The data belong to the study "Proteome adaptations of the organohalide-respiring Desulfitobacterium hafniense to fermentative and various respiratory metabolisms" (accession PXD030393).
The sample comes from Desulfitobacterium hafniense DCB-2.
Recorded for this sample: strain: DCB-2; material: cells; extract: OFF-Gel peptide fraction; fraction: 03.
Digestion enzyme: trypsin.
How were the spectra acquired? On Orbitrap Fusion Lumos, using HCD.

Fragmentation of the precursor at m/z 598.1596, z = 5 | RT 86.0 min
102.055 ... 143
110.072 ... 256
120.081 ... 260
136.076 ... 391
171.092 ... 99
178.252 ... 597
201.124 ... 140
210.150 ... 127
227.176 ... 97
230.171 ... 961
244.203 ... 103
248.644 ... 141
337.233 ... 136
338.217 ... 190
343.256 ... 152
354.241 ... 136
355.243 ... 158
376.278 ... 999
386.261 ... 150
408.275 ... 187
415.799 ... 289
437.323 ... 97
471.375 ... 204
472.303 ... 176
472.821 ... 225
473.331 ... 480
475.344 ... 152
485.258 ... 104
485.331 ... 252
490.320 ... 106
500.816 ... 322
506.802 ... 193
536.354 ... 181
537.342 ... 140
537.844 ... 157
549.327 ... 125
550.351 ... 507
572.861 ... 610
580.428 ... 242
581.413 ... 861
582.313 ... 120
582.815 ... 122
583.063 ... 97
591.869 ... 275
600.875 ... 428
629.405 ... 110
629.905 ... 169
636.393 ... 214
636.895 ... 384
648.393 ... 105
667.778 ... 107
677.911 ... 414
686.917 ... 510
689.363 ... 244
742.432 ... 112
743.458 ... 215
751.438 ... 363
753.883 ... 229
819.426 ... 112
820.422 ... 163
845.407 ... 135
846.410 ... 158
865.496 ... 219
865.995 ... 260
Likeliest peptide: (+229.16)-LK(+229.16)DGAGVTATELDIAENPK(+229.16)K(+229.16)
Confidence: 0.98
Modified residues: a TMT 6/10/11-plex tag on the N-terminus, a TMT 6/10/11-plex tag on K2, a TMT 6/10/11-plex tag on K19 and a TMT 6/10/11-plex tag on K20
Chemical formula: C121[13C]16H232N28[15N]4O40
Intensity explained: 52%
Cleavages seen: 15 of 19
Protein match: Lipoprotein (Dhaf_1485, B8FP12)
Taxon: Desulfitobacterium hafniense
Neutral mass: 2985.762 Da
Order taken from the database: K2-D3, G4-A5, L12-D13, P18-K19
Labelled peaks: {"102.055": "immonium E", "201.124": "internal-VT", "230.171": "cleaved tag", "343.256": "b1", "376.278": "y1", "408.275": "b3²⁺", "415.799": "y3²⁺", "472.303": "b5²⁺", "472.821": "y4²⁺", "500.816": "b6²⁺", "537.342": "y5²⁺", "537.844": "y5²⁺ 13C", "550.351": "b7²⁺", "572.861": "y6²⁺", "591.869": "b8-H2O²⁺", "600.875": "b8²⁺", "629.405": "y7²⁺", "629.905": "y7²⁺ 13C", "636.393": "b9²⁺", "677.911": "b10-H2O²⁺", "686.917": "b10²⁺", "742.432": "b11-H2O²⁺", "743.458": "y9²⁺", "751.438": "b11²⁺", "865.496": "b13²⁺", "865.995": "b13²⁺ 13C"}